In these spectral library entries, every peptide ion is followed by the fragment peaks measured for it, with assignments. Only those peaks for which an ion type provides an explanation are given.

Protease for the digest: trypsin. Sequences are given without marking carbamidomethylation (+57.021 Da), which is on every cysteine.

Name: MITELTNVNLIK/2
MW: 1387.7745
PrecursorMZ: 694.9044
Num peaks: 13
344.19 8 int ITE
457.21 5 b4-H2O
475.23 9 b4
487.33 4 y4
685.89 10 parent-H2O++
700.44 38 y6
801.49 64 y7
885.46 8 b8-NH3
897.54 5 y8-NH3
914.57 34 y8
1043.61 4 y9
1126.64 7 y10-H2O
1144.66 100 y10
Confidence in the match: near certain, 99%

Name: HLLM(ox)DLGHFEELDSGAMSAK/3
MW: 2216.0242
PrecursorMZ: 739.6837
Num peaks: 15
507.26 2 y5
540.78 5 b9++
651.33 3 y7
669.81 8 b11++
718.35 6 parent-CH4SO+++
726.36 2 b12++
766.34 7 y8
891.42 10 b16++
983.95 3 y18++
984.46 6 y18++ iso1
1008.46 4 y10
1209.57 4 b10
1284.60 2 y12
1591.75 7 y15
2217.04 100 parent
Confidence in the match: near certain, 99%

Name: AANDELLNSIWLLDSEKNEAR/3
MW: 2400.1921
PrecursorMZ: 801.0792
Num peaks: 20
358.17 4 y3-NH3
501.25 4 int NSIW
587.82 4 y10++
597.25 14 b6-NH3
737.40 5 y12++
737.90 5 y12++ iso1
833.40 4 y7
942.50 6 y16-NH3++
948.44 16 y8
951.02 18 y16++
1015.53 5 y17++
1061.53 18 y9
1121.57 7 y19-NH3++
1130.06 5 y19++
1157.59 6 y10-NH3
1343.67 3 y11-NH3
1360.68 11 y11
1674.85 64 y14
1787.94 100 y15
2127.07 9 y18-H2O
Confidence in the match: near certain, 99%

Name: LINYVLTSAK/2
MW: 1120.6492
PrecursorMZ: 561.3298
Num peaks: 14
302.17 8 int LTS
341.22 6 b3
391.20 5 int INY
406.23 6 y4
490.26 5 int INYV
501.30 7 y5-H2O
504.80 8 y9++
519.31 48 y5
618.38 10 y6
781.46 23 y7
878.47 22 y8-NH3
895.49 100 y8
991.56 3 y9-NH3
1008.57 8 y9
Confidence in the match: near certain, 99%